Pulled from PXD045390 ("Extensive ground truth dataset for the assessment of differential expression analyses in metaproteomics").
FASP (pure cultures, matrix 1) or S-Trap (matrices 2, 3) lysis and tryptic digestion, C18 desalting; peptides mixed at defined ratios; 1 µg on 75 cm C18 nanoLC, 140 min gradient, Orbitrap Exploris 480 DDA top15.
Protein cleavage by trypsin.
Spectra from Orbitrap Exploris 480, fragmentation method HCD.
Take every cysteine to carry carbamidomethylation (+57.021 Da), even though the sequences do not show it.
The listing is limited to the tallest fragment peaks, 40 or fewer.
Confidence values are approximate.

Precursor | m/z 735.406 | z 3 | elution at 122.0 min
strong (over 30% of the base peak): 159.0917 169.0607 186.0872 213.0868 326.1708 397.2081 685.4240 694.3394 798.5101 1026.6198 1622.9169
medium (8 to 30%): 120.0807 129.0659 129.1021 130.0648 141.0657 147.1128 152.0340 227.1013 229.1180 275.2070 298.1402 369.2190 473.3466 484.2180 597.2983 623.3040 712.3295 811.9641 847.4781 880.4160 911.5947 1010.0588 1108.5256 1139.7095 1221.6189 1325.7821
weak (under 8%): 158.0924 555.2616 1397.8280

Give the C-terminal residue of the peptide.
Lysine (K).

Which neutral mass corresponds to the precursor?
Result 2203.196 Da; calc: (m/z − 1.00728) × 3.

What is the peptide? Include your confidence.
GQPDIAPEAWIDLLPDVVKK [confident]

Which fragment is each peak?
129.1021 is y1-18, 147.1128 is y1, 158.0924 is a2, 159.0917 is W immonium, 169.0607 is b2-17, 186.0872 is b2, 213.0868 is int PD, 227.1013 is int PE, 229.1180 is int DI, 275.2070 is y2, 298.1402 is int APE, 326.1708 is int PDI, 397.2081 is int PDIA, 473.3466 is y4, 484.2180 is int PEAW, 623.3040 is int PDIAPE, 685.4240 is y6, 712.3295 is int PEAWID, 798.5101 is y7, 811.9641 is y14^2, 847.4781 is y15^2, 911.5947 is y8, 1010.0588 is y18^2, 1026.6198 is y9, 1139.7095 is y10, 1325.7821 is y11, 1622.9169 is y14